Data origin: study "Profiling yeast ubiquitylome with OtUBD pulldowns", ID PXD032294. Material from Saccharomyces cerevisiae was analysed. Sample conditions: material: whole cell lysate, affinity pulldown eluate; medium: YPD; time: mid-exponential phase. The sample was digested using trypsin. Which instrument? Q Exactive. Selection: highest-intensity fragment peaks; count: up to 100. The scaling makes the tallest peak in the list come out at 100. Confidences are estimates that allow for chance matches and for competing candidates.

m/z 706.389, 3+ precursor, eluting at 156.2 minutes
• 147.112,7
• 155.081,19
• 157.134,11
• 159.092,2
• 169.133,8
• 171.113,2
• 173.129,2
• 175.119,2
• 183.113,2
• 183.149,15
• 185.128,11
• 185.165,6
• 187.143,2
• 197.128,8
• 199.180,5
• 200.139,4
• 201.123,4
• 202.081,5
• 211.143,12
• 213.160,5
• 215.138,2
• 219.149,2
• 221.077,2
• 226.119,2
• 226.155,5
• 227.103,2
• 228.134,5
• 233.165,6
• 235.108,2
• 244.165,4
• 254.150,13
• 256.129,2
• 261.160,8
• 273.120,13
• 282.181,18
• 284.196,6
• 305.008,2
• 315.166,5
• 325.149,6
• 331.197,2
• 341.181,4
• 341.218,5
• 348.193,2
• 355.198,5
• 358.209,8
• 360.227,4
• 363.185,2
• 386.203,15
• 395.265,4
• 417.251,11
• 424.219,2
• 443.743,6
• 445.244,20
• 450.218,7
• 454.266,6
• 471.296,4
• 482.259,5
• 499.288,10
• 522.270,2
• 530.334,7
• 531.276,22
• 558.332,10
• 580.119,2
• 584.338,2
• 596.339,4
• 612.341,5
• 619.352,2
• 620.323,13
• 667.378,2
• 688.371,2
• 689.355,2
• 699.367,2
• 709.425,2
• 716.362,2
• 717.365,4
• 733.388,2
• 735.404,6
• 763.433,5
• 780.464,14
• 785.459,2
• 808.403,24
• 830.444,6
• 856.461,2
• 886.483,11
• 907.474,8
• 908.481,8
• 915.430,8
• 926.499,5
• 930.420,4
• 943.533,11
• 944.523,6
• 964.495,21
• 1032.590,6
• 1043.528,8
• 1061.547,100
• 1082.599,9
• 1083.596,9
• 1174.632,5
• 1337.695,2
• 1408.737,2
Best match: ASNILPIAYIPGVTSGLSTDK, secure, 99%
Monoisotopic mass: 2116.1416 Da
Matched intensity: 70%
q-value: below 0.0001
From protein: Protein OPY2 (OPY2, Q06810)
Residues: 196-216
Observed mass: 2116.145 Da
Order not shown by the fragments: A1-N3, T14-S15, G16-L17, T19-D20
Peak identities: y11 at 1061.547; y8 at 808.403; y11++ at 531.276; y10 at 964.495; internal PIAY at 445.244; internal PG at 155.081; internal PIA at 282.181; b4 at 386.203; internal LP-CO at 183.149; b8 at 780.464; y6 at 620.323; b3 at 273.120; internal PGV at 254.150; internal LP at 211.143; internal IA at 185.128; b9 at 943.533; internal IA-CO at 157.134; b5 at 499.288; internal PIAYI at 558.332; y9 13C at 908.481; a4 at 358.209; y11-H2O at 1043.528; y9 at 907.474; y4 at 450.218; y1 at 147.112; b5-NH3 at 482.259; y12 at 1174.632; internal SNI at 315.166; internal PGVT at 355.198; internal SN at 202.081; internal NI at 228.134; internal NIL at 341.218; b8-NH3 at 763.433; b9-NH3 at 926.499; internal NI-CO at 200.139; internal LPIA at 395.265; internal VT at 201.123; a5 at 471.296; b6 at 596.339; internal IAY at 348.193; internal VT-H2O at 183.113; y3 at 363.185; internal AY at 235.108; internal VT-CO at 173.129; y11-H2O++ at 522.270; b7 at 709.425; y14 at 1408.737; y7-H2O at 689.355; internal GL at 171.113; y13 at 1337.695